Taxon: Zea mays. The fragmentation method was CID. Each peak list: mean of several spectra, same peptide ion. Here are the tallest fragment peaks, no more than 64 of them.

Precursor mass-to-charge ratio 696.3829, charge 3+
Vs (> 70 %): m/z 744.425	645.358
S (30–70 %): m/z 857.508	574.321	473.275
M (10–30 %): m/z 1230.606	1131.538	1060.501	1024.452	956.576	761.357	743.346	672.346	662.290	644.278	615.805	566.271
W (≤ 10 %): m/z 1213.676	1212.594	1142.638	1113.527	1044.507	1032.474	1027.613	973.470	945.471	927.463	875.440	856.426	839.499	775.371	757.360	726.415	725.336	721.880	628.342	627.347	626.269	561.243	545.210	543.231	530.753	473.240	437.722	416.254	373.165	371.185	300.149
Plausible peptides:
1. VSADSTTVLADAVIVATGAVAR (0.99)
Monoisotopic mass: 2086.1270 Da; Cleavages seen: 14 of 21; Order not shown by the fragments: V1-D4, S5-T6, A19-R22
Identified fragments: 300.149 = int(LAD), 371.185 = int(LADA), 373.165 = b4, 416.254 = y4, 473.275 = y5, 543.231 = b6-H2O, 561.243 = b6, 574.321 = y6, 627.347 = y7-H2O, 628.342 = y7-H2O M+1, 644.278 = b7-H2O, 645.358 = y7, 662.290 = b7, 726.415 = y8-H2O, 743.346 = b8-H2O, 744.425 = y8, 761.357 = b8, 839.499 = y9-H2O, 856.426 = b9-H2O, 857.508 = y9, 927.463 = b10-H2O, 945.471 = b10, 956.576 = y10, 1027.613 = y11, 1060.501 = b11, 1113.527 = b12-H2O, 1131.538 = b12, 1142.638 = y12, 1212.594 = b13-H2O, 1213.676 = y13, 1230.606 = b13